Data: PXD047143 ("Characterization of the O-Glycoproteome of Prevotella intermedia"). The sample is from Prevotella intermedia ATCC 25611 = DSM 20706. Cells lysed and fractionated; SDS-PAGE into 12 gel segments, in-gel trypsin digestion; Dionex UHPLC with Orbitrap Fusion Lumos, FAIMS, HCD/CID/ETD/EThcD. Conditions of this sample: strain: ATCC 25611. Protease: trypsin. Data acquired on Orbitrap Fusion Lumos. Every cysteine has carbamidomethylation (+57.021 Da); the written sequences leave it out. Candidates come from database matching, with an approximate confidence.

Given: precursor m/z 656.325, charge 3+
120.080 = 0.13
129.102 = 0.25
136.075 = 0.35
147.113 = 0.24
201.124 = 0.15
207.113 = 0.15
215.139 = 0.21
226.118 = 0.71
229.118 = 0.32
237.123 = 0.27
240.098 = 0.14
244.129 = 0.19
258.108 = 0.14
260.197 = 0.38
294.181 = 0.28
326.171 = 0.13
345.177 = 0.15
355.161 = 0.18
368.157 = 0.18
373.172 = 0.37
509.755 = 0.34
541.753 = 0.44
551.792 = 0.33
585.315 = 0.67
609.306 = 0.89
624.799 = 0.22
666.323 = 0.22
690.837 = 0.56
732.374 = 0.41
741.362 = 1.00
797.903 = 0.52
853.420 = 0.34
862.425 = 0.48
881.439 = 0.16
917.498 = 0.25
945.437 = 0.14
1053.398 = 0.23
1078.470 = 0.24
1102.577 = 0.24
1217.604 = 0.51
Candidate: GSVEITYN(+0.98)GQGKFPGHFK
Estimated confidence: very strong
Molecular formula: C90H131N23O27; Calculated mass: 1965.9585 Da; Share of listed intensity explained: 71%; Bond coverage: 10 of 17; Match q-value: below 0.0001; Measured neutral mass: 1965.953 Da
Fragment annotation:
120.080 = 0.13 Imm-F
129.102 = 0.25 y1-H2O
136.075 = 0.35 Imm-Y
147.113 = 0.24 y1
201.124 = 0.15 int(VE-CO)
207.113 = 0.15 ?
215.139 = 0.21 int(IT)
226.118 = 0.71 b3-H2O
229.118 = 0.32 int(VE)
237.123 = 0.27 ?
240.098 = 0.14 ?
244.129 = 0.19 b3
258.108 = 0.14 ?
260.197 = 0.38 ?
294.181 = 0.28 y2
326.171 = 0.13 ?
345.177 = 0.15 a4
355.161 = 0.18 b4-H2O
368.157 = 0.18 ?
373.172 = 0.37 b4
509.755 = 0.34 ?
541.753 = 0.44 ?
551.792 = 0.33 y10^2
585.315 = 0.67 y5
609.306 = 0.89 y11^2
624.799 = 0.22 ?
666.323 = 0.22 ?
690.837 = 0.56 y12^2
732.374 = 0.41 ?
741.362 = 1.00 y13^2
797.903 = 0.52 y14^2
853.420 = 0.34 y15-H2O^2
862.425 = 0.48 y15^2
881.439 = 0.16 ?
917.498 = 0.25 y8
945.437 = 0.14 ?
1053.398 = 0.23 ?
1078.470 = 0.24 ?
1102.577 = 0.24 y10
1217.604 = 0.51 y11